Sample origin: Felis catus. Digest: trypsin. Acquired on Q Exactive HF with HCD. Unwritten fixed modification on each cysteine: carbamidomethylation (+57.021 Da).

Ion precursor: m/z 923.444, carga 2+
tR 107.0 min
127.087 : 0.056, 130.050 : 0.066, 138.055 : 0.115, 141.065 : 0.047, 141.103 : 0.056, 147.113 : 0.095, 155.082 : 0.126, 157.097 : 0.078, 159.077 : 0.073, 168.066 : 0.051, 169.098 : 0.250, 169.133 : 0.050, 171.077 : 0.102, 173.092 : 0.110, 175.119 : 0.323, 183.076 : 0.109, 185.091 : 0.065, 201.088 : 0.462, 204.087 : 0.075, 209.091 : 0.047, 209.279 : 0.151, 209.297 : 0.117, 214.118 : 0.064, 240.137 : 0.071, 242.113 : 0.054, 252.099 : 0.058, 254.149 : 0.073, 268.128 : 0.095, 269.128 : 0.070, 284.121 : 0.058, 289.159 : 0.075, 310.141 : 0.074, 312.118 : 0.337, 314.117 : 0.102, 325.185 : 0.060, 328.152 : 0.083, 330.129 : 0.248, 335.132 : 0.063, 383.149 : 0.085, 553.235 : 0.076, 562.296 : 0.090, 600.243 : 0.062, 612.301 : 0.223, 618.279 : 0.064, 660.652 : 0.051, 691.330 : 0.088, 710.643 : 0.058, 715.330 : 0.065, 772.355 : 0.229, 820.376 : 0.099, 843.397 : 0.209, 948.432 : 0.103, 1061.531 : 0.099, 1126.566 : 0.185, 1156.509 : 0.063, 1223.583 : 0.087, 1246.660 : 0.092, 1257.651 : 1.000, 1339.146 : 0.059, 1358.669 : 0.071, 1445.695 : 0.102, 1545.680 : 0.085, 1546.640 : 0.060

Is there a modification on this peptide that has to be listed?
None.

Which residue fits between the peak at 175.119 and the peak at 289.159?
That is a gap of 114.040, so it matches asparagine (N) (residue mass 114.043).

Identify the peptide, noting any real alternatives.
EAEASTPVLQEESSVNR, 99%

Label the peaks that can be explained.
- 175.119: y1+
- 289.159: y2+
- 562.296: y5+
- 691.330: y6+
- 820.376: y7+
- 948.432: y8+
- 1061.531: y9+
- 1257.651: y11+
- 1358.669: y12+
- 1445.695: y13+
- 201.088: b2+
- 330.129: b3+
- 183.076: b2-H2O+
- 312.118: b3-H2O+
- 383.149: b4-H2O+
- 173.092: a2+
- 141.065: int(AS-H2O)
- 159.077: int(AS)
- 214.118: int(VN)

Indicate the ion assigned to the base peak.
The identity of the m/z 1257.651 peak is y11+: the last 11 residues (PVLQEESSVNR), charge 1+.